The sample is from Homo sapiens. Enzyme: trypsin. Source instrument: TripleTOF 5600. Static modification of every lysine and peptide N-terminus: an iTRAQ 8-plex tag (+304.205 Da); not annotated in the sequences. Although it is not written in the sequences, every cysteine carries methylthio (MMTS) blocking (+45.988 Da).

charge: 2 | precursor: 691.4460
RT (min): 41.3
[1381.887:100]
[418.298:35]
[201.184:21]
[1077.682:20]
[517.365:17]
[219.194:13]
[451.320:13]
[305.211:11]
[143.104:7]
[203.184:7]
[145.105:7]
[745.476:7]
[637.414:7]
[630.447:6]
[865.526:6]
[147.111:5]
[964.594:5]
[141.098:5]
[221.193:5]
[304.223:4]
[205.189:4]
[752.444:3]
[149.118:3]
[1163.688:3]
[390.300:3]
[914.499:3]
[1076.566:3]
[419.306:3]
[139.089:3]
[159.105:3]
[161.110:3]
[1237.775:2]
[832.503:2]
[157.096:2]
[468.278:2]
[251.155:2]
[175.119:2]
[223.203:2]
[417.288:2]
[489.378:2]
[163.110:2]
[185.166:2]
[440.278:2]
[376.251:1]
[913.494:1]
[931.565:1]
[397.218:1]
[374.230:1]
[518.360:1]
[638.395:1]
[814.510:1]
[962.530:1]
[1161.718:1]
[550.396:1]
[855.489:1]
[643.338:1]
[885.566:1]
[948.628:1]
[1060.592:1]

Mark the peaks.
305.211 is tag ion, 390.300 is a1, 418.298 is b1, 451.320 is y1, 489.378 is a2, 517.365 is b2, 550.396 is y2, 630.447 is b3, 637.414 is y3, 745.476 is b4, 752.444 is y4, 814.510 is b5-H2O, 832.503 is b5, 865.526 is y5, 931.565 is b6, 964.594 is y6, 1381.887 is parent

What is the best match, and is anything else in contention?
LVLDSVK
Estimated confidence: 99%

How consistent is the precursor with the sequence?
Error in ppm: -2.0 (calculated m/z 691.4474).

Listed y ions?
y1, y2, y3, y4, y5 and y6.

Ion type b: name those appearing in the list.
b1, b2, b3, b4, b5 and b6.